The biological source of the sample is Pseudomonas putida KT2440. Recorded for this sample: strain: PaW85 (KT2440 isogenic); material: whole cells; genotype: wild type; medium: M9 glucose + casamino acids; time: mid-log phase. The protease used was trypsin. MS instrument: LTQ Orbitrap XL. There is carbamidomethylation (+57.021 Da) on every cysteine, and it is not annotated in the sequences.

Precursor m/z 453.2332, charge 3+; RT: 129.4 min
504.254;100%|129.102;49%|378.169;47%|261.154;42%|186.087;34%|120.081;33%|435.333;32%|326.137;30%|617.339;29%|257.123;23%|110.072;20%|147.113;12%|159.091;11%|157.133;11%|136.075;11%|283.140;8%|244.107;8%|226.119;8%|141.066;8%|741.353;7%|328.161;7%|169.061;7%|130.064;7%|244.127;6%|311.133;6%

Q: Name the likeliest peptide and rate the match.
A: ANAALDNAIGWNK (99%)

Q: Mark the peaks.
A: 147.113 y1; 261.154 y2; 504.254 y4; 617.339 y5; 186.087 b2; 257.123 b3; 328.161 b4; 741.353 b8; 129.102 y1-H2O; 244.127 y2-NH3; 169.061 b2-NH3; 311.133 b4-NH3; 244.107 int(GW); 159.091 immonium W

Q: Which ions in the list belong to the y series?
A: y1, y2, y4 and y5.

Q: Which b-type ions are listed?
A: b2, b3, b4 and b8.

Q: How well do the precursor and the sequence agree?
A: The calculated m/z comes out at 453.2335, for an error of -0.6 ppm.

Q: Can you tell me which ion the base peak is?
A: The ion y4 accounts for m/z 504.254: the last 4 residues (GWNK), charge 1+.